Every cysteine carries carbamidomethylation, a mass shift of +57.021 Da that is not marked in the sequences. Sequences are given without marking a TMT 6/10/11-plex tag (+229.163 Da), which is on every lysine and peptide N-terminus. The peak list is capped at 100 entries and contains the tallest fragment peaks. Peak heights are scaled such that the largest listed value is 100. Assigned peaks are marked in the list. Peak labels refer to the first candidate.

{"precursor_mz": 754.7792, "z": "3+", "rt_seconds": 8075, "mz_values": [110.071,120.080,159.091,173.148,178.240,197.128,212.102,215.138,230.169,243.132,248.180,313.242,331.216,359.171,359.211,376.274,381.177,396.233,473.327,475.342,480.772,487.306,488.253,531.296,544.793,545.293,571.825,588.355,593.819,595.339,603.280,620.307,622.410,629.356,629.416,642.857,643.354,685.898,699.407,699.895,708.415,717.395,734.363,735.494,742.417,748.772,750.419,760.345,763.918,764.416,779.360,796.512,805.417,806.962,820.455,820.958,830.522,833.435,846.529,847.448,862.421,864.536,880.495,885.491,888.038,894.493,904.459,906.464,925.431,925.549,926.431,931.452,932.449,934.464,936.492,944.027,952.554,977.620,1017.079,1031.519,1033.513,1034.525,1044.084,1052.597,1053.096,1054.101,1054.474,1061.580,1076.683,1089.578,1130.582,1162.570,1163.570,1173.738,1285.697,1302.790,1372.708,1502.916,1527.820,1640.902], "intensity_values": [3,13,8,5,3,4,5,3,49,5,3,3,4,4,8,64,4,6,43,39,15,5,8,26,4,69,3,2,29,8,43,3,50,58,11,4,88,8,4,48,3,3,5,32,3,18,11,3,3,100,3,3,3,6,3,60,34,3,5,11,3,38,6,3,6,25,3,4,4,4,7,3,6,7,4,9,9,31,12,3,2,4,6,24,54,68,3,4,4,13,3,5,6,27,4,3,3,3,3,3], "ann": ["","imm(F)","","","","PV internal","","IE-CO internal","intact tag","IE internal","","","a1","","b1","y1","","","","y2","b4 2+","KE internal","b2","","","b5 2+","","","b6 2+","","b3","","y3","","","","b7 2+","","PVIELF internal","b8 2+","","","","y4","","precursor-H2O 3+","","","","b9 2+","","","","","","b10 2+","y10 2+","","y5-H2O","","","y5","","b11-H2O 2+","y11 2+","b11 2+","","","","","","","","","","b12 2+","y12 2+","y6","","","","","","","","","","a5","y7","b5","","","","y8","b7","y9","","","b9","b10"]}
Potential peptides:
- EEDKEPVIELFVK, 0.99
Chemical formula: C96[13C]12H175N18[15N]3O30
Monoisotopic mass: 2261.3127 Da
Explained intensity: 65%
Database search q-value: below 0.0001
From protein: Chloride intracellular channel protein (CLIC4, A0ABI8AD37)
Position in protein: 12-24
Taxon: Felis catus
Observed mass: 2261.316 Da
Order not fixed by the main ion series: none
Further peaks fit a co-eluting peptide: GFNEGLWEIENNPGVK, 3+, precursor 754.40. Ions: 629.416 is y4 | 734.363 is b5 | 847.448 is b6 | 1162.570 is b8

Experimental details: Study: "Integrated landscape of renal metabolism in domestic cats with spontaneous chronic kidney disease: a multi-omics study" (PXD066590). The biological material was derived from Felis catus. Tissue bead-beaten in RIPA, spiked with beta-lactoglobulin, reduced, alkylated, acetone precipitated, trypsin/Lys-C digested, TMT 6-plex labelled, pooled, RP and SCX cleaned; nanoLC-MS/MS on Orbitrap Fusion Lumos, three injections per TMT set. Sample conditions: material: kidney cortex. Peptides were generated by digestion with trypsin. Instrument of acquisition: Orbitrap Fusion Lumos.